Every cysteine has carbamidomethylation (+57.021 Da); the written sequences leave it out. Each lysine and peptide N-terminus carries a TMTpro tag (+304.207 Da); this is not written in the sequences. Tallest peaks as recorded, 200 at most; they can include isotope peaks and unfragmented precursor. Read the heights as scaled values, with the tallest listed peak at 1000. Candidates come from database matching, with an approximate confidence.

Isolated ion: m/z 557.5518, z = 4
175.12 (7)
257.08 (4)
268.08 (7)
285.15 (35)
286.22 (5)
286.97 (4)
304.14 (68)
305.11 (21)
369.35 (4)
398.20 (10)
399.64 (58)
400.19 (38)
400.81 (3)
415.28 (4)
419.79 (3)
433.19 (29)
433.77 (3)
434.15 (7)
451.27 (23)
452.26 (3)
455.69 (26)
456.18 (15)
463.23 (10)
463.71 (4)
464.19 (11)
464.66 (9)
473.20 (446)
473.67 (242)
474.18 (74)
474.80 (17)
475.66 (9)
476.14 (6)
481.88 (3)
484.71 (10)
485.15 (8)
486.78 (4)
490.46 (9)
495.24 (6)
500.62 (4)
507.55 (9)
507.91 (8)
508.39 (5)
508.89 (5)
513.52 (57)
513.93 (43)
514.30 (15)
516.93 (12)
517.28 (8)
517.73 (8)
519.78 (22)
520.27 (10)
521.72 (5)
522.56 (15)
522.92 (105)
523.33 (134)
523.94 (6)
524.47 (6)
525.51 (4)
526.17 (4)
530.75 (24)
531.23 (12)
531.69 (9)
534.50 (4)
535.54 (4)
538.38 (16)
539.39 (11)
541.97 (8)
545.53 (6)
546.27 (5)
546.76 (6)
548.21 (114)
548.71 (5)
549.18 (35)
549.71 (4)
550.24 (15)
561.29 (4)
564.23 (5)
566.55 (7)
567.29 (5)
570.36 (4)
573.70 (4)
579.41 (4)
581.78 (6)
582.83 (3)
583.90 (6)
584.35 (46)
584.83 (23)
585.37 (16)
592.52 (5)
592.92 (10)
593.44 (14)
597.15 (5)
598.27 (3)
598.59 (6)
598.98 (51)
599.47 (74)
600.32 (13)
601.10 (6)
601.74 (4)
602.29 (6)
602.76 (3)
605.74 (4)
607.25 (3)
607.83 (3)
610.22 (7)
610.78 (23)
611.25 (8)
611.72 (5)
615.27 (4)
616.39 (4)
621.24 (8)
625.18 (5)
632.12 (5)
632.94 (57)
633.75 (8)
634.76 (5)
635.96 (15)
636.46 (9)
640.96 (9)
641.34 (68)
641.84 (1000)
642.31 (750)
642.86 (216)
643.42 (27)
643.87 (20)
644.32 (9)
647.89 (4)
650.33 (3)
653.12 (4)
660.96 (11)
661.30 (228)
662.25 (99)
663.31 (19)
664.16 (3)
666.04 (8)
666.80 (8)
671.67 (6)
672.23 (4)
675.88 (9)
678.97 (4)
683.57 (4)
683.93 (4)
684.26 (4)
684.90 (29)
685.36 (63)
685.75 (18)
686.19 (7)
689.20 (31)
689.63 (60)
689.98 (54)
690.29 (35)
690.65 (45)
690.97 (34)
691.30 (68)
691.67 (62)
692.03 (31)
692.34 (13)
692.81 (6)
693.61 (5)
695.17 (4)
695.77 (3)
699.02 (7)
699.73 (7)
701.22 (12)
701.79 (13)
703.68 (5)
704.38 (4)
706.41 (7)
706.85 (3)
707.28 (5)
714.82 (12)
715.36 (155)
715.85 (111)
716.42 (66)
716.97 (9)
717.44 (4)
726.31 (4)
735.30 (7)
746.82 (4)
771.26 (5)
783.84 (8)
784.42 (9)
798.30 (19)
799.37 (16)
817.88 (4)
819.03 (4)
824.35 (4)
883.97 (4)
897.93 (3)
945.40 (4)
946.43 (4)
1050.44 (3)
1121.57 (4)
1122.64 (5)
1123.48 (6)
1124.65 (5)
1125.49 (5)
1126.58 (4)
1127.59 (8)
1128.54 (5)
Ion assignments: 304.14 y(2) +ER, 433.19 y(3) +E, 548.21 y(4) +D, 661.30 y(5) +L, 399.64 y(6)++ +H, 473.20 y(7)++ +F, 530.75 y(8)++ +D, 519.78 b(4)++, 584.35 b(5)++ +E, 641.84 b(6)++ +D, 715.36 b(7)++ +F, 523.33 b(8)+++ +H, 662.25 y(5) iso1
Hits:
1. KTSLEDFHLDEER (99%)
Formula: C85[13C]14H157N21[15N]4O32
Theoretical neutral mass: 2226.1778 Da
Share of listed intensity explained: 39%
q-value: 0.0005
Observed mass: 2226.178 Da

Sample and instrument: The sample is from Macaca mulatta. Sample conditions: run type: fraction series; material: seminal fluid; mixed conditions: pre-THC, moderate THC, heavy THC and post-discontinuation samples plus pooled reference. Enzyme: trypsin. MS used: Orbitrap Fusion. Fragment masses are of low resolution, good to about 0.5 m/z.